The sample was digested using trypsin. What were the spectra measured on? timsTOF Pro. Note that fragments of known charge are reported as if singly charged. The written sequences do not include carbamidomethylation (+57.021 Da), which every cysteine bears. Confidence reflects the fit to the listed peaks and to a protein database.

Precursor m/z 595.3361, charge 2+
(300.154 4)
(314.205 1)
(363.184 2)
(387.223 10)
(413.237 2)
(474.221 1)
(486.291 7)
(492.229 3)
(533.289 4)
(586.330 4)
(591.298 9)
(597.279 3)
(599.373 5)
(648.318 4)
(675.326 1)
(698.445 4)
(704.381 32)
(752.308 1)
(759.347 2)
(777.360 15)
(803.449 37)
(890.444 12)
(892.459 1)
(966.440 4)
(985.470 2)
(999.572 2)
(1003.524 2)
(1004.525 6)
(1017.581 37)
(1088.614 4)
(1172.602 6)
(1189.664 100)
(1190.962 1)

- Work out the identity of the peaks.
  363.184	y3 +DTK
492.229	y4 +E
591.298	y5 +V
704.381	y6 +L
803.449	y7 +V
1017.581	y8 +K(hib)
1088.614	y9 +A
387.223	b3 +TAK(hib)
486.291	b4 +V
599.373	b5 +L
698.445	b6 +V
474.221	y4-H2O
999.572	y8-H2O
586.330	prec-H2O^2+
1189.664	prec
314.205	int K(hib)V

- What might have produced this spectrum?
  TAK(hib)VLVEDTK
Confidence in the match: 90%
Close rivals: none